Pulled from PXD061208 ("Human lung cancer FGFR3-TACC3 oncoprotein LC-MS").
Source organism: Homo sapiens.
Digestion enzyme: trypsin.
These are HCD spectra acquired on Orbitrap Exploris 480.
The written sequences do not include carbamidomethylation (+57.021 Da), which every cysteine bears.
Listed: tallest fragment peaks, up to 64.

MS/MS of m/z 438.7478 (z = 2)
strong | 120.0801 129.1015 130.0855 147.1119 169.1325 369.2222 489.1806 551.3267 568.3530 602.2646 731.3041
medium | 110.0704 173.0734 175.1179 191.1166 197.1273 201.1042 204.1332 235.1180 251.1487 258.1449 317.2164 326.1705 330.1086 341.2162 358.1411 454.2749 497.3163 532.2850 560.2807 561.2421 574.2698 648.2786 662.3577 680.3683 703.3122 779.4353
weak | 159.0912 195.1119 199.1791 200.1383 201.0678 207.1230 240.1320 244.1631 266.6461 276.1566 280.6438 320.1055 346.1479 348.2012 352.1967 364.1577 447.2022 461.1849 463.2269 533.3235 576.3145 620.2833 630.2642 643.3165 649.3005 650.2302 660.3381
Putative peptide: PVEPHLGK (confidence 70%); else PVEPHIGK (confidence 25%)
Leucine and isoleucine cannot be told apart here.
Observed mass: 875.481 Da
Identified fragments under the best match: 110.07: immonium H | 129.10: y(1)-18 | 130.09: y(1)-17 | 147.11: y(1) | 169.13: a(2) | 197.13: b(2) | 204.13: y(2) | 280.64: b(5)(2+) | 317.22: y(3) | 326.17: b(3) | 346.15: int. EPH-18 | 348.20: int. PHL | 364.16: int. EPH | 454.27: y(4) | 463.23: int. VEPH | 532.29: a(5) | 551.33: y(5) | 560.28: b(5) | 662.36: y(6)-18 | 680.37: y(6) | 779.44: y(7)